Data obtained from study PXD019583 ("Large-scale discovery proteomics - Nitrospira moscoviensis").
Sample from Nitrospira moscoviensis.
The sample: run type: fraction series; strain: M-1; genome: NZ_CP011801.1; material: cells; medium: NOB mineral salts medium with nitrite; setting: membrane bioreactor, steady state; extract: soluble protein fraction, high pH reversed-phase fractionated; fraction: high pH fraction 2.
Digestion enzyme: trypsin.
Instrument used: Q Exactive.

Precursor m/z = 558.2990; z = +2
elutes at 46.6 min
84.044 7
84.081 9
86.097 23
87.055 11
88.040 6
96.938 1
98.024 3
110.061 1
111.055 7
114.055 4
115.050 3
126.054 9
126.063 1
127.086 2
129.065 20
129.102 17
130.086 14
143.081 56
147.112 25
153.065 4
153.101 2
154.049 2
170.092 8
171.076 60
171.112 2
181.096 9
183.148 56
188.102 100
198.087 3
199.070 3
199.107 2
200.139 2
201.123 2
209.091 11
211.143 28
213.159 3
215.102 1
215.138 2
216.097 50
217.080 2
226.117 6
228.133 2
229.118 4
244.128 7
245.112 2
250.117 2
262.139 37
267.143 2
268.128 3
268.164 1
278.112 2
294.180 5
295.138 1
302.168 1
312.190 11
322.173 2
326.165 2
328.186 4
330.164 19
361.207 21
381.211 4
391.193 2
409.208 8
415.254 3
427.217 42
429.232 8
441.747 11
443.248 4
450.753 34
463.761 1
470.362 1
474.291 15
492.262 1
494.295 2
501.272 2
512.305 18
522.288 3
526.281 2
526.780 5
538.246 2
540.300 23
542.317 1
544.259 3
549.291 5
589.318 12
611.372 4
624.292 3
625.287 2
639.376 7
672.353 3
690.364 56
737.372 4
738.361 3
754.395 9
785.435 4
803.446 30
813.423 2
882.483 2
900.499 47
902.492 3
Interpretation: NTPLTDIVDK [very strong, 99%]
Mods: none
Chemical formula: C48H82N12O18
Theoretical neutral mass: 1114.5870 Da
Explained intensity: 72%
Bond coverage: 9 of 9
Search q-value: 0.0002
Source protein: ATP-citrate lyase, beta subunit (aclB, A0A0K2G827)
Residues: 385-394
Fragment matches: {"immonium K-NH3": 84.08, "immonium L/I": 86.10, "a1": 87.06, "immonium D": 88.04, "y1-H2O": 129.10, "y1-NH3": 130.09, "y1": 147.11, "internal TP-CO": 171.11, "internal TP-H2O": 181.10, "internal PL-CO": 183.15, "a2": 188.10, "b2-H2O": 198.09, "b2-NH3": 199.07, "internal TP": 199.11, "internal DI-CO": 201.12, "internal PL": 211.14, "internal IV": 213.16, "internal VD": 215.10, "internal LT": 215.14, "b2": 216.10, "internal TD": 217.08, "internal DI": 229.12, "y2-H2O": 244.13, "y2-NH3": 245.11, "y2": 262.14, "internal TPL-H2O": 294.18, "b3-H2O": 295.14, "internal TPL": 312.19, "internal DIV": 328.19, "internal LTD": 330.16, "y3": 361.21, "b4-NH3": 409.21, "internal PLTD": 427.22, "internal TDIV": 429.23, "y8-H2O++": 441.75, "internal LTDI": 443.25, "y8++": 450.75, "y4": 474.29, "y9++": 501.27, "internal PLTDI": 540.30, "parent-H2O++": 549.29, "y5": 589.32, "b6-H2O": 624.29, "y6-H2O": 672.35, "y6": 690.36, "b7-H2O": 737.37, "b7-NH3": 738.36, "y7-H2O": 785.44, "y7": 803.45, "y8-H2O": 882.48, "y8": 900.50}